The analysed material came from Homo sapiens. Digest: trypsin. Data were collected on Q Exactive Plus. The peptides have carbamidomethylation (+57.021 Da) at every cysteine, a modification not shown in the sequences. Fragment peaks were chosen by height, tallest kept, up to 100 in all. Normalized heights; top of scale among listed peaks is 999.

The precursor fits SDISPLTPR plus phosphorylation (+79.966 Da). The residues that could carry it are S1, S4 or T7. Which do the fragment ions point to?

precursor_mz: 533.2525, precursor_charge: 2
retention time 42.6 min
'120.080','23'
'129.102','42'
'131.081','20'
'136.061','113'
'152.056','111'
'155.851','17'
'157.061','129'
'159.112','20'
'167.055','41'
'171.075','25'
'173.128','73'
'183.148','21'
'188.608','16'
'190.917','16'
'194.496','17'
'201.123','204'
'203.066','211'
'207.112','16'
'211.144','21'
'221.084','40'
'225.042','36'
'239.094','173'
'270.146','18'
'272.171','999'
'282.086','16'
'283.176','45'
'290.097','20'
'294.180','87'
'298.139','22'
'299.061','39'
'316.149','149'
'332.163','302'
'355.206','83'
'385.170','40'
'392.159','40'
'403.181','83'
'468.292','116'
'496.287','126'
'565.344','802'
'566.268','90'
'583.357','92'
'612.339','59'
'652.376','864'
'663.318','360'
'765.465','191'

What is seen for y5²⁺ at 332.163, y4 at 566.268 and y5 at 663.318 fits T7 and does not fit S4. A fit to b2 at 203.066, y5²⁺ at 332.163 and y5 at 663.318 is obtained with T7 and not with S1. The modified site is T7, giving SDISPLT[Phospho]PR.

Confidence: very high
Matched peaks:
ion	m/z
y2	272.171
y6-H3PO4	652.376
y5-H3PO4	565.344
y5	663.318
y5²⁺	332.163
b2	203.066
int. IS	201.123
y7-H3PO4	765.465
b3	316.149
y4-H3PO4	468.292
y4	566.268
y3-H3PO4	355.206
b4	403.181
int. IS-CO	173.128
y5-H3PO4²⁺	283.176
b4-H2O	385.170
int. PLT[Phospho]	392.159
b3-H2O	298.139
int. PL	211.144
int. PL-CO	183.148